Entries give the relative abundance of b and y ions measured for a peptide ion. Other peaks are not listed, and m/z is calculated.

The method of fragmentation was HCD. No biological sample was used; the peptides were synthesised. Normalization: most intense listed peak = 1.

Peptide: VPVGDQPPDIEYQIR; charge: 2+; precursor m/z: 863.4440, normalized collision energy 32
ion at 175.119, 0.38 <y1>
ion at 197.128, 0.45 <b2>
ion at 288.203, 0.03 <y2>
ion at 296.197, 0.08 <b3>
ion at 353.218, 0.06 <b4>
ion at 416.262, 0.04 <y3>
ion at 468.245, 0.15 <b5>
ion at 517.269, 0.03 <y8++>
ion at 565.796, 0.28 <y9++>
ion at 579.325, 0.12 <y4>
ion at 596.304, 0.22 <b6>
ion at 693.357, 0.02 <b7>
ion at 708.367, 0.08 <y5>
ion at 813.910, 0.19 <y14++>
ion at 821.452, 0.20 <y6>
ion at 905.436, 0.02 <b9>
ion at 936.479, 0.05 <y7>
ion at 1033.531, 0.29 <y8>
ion at 1130.584, 1.00 <y9>
ion at 1258.643, 0.13 <y10>
ion at 1373.670, 0.06 <y11>
ion at 1430.691, 0.22 <y12>
ion at 1529.759, 0.09 <y13>

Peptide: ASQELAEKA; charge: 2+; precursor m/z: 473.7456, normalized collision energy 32
ion at 159.076, 0.33 <b2>
ion at 218.150, 1.00 <y2>
ion at 266.160, 0.05 <y5++>
ion at 287.135, 0.08 <b3>
ion at 347.193, 0.40 <y3>
ion at 394.711, 0.04 <y7++>
ion at 416.178, 0.19 <b4>
ion at 418.230, 0.76 <y4>
ion at 438.227, 0.04 <y8++>
ion at 529.262, 0.06 <b5>
ion at 531.314, 0.57 <y5>
ion at 660.356, 0.66 <y6>
ion at 788.415, 0.25 <y7>
ion at 857.436, 0.08 <b8>
ion at 875.447, 0.18 <y8>

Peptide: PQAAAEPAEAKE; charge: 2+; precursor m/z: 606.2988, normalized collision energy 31
ion at 226.119, 1.00 <b2>
ion at 276.155, 0.26 <y2>
ion at 297.156, 0.50 <b3>
ion at 347.193, 0.21 <y3>
ion at 368.193, 0.22 <b4>
ion at 439.230, 0.16 <b5>
ion at 568.273, 0.41 <b6>
ion at 644.325, 0.55 <y6>
ion at 736.362, 0.09 <b8>
ion at 773.368, 0.16 <y7>
ion at 844.405, 0.17 <y8>
ion at 865.405, 0.10 <b9>
ion at 915.442, 0.31 <y9>
ion at 936.442, 0.17 <b10>
ion at 986.479, 0.90 <y10>